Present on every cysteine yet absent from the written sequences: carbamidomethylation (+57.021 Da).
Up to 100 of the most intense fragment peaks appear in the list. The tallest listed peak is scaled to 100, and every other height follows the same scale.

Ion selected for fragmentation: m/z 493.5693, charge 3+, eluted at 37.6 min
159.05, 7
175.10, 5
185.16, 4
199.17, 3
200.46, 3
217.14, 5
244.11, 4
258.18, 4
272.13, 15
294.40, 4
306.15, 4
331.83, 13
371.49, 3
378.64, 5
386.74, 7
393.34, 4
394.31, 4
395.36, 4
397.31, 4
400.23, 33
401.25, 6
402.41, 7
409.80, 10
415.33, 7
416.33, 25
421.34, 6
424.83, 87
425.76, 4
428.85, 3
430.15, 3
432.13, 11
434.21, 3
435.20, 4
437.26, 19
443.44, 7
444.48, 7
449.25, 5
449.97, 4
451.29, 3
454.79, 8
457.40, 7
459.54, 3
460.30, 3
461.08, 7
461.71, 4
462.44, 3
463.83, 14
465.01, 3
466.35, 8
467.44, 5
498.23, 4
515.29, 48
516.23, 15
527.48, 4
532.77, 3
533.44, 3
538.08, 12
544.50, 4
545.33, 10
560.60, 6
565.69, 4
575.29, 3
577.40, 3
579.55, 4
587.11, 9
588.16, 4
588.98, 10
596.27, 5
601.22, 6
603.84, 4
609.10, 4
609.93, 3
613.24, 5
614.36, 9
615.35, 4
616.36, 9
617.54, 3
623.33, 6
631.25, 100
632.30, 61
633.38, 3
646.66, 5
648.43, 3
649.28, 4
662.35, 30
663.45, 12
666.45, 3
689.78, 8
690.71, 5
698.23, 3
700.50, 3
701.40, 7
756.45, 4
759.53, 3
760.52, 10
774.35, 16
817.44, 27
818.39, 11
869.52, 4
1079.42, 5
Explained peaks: 159.05 Imm-W; 175.10 y1; 272.13 y2; 331.83 y5^2+; 400.23 y3; 401.25 y3 isotope; 424.83 y6^2+; 515.29 y4; 532.77 y8^2+; 631.25 b5; 662.35 y5; 663.45 y5 isotope; 817.44 b6; 818.39 b6 isotope; 1079.42 b8
Best hit: REETDWFDKPR
P(correct): 0.99
Not ruled out: none in contention
Mods: none | Molecular formula: C65H95N19O21 | Theoretical neutral mass: 1477.6950 Da | Error: -6.0 ppm | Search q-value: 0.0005 | Measured neutral mass: 1477.686 Da

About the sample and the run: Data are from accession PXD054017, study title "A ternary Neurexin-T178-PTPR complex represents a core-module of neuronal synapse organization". The study's record names Mus musculus and Rattus norvegicus. Conditions of this sample: material: brain membrane fraction; treatment: affinity purification with anti-NRX1A; method: Orbitrap Elite, CID top10. Enzymatic digestion was performed using trypsin. The data were collected using CID fragmentation. Fragment masses are of low resolution, good to about 0.5 m/z.